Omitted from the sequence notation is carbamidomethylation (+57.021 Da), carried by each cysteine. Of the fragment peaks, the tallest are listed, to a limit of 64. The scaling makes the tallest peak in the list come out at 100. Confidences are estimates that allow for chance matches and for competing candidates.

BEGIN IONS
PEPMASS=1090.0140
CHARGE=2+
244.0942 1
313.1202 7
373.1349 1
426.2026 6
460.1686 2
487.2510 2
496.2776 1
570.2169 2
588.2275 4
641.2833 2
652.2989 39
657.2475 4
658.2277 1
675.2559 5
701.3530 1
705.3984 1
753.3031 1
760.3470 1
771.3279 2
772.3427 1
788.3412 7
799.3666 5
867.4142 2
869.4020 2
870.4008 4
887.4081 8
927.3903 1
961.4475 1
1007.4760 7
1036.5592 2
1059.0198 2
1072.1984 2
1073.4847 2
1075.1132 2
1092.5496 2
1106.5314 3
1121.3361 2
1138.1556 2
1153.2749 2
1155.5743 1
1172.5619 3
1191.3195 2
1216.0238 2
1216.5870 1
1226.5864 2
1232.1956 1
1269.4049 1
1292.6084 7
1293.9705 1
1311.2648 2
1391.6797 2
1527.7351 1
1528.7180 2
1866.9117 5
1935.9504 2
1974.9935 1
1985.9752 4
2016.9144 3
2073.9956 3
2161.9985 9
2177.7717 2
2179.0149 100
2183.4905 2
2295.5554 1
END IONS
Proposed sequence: NEESQSIVWVHAFPELFM[Oxidation], 0.99
PTMs: oxidation on M18 | Formula: C100H143N23O30S | Precursor mass error: +2.0 ppm | Bonds covered: 14 of 17 | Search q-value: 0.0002 | Protein: Ataxin-10 (Atxn10, P28658) | Position in protein: 146-163 | Species: Mus musculus | Observed mass: 2178.013 Da | Peptide ends: one end was not made by the enzyme | Order not fixed by the main ion series: N1-E2, P14-E15, F17-M18
Assignments:
- b2, 244.0942
- y2, 313.1202
- b3, 373.1349
- y3, 426.2026
- b4, 460.1686
- int FPEL, 487.2510
- b5-H2O, 570.2169
- b5, 588.2275
- y5, 652.2989
- b6-H2O, 657.2475
- b6-NH3, 658.2277
- b6, 675.2559
- a7, 760.3470
- b7-NH3, 771.3279
- b7, 788.3412
- y6, 799.3666
- b8-H2O, 869.4020
- y7, 870.4008
- b8, 887.4081
- y8, 1007.4760
- b9, 1073.4847
- y9, 1106.5314
- b10, 1172.5619
- y10, 1292.6084
- y11, 1391.6797
- b13, 1527.7351
- b16, 1866.9117
- y16, 1935.9504
- precursor, 2179.0149

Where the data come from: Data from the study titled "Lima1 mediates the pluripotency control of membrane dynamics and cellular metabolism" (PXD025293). The sample was sourced from Mus musculus. Proximity-biotinylated lysates (1 mg) digested with LysC/trypsin; biotinylated peptides enriched with anti-biotin antibody beads; C18 Stage tips; nanoElute C18 90 min gradient; timsTOF Pro positive mode PASEF. Sample conditions: treatment: proximity-dependent biotinylation of Lima1 interactors; extract: anti-biotin antibody enrichment of biotinylated peptides. Cleaved with trypsin. The mass spectrometer used for acquisition was timsTOF Pro. Note that fragments of known charge are reported as if singly charged.